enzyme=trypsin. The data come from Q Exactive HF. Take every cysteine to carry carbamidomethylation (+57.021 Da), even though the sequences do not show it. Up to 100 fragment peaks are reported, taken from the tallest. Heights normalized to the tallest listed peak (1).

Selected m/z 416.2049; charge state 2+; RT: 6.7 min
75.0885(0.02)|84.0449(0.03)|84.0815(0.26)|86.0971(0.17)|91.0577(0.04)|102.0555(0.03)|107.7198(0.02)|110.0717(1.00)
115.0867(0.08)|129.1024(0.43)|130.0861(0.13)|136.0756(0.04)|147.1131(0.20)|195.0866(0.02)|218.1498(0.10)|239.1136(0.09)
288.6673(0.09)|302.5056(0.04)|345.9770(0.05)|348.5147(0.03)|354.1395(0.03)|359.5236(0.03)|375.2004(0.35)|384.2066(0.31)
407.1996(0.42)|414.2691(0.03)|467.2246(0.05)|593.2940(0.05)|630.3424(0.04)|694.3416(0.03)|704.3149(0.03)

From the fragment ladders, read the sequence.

Since the precursor at m/z 416.2049 has charge 2+, its neutral mass is 830.395 Da.

The y series goes from the C-terminus, and its starting value is water plus a proton (19.018):
y1 147.1131: +128.0953 = K
y2 218.1498: +71.0367 = A
y ion 593.2940: +375.1442 = an open gap
y ion 694.3416: +101.0476 = T
Subtracting the last y ion from MH+: 137.06 = H

b ions in order from the N-terminus, measured from a proton (1.007):
b2 239.1136: +238.1063 = a mass that would fit H + T
b3 354.1395: +115.0259 = D
b4 467.2246: +113.0851 = L/I
MH+ less water exceeds the last b ion by 346.17, corresponding to an open gap

Given the precursor mass, the b ion at 467.2246 and the y ion at 218.1498 break bonds that are 147.04 apart: M(+15.99)

Result: HTDLM(ox)AK, 830.396 Da (calculated). These steps cannot tell L from I.

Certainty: 0.99
Peak assignments: imm K-NH3 84.0815 | imm L/I 86.0971 | imm H 110.0717 | y1-H2O 129.1024 | y1-NH3 130.0861 | y1 147.1131 | y2 218.1498 | b2 239.1136 | b3 354.1395 | p-CH4SO 2+ 384.2066 | p-H2O 2+ 407.1996 | y4-CH4SO 414.2691 | b4 467.2246 | y5 593.2940 | y6-CH4SO 630.3424 | y6 694.3416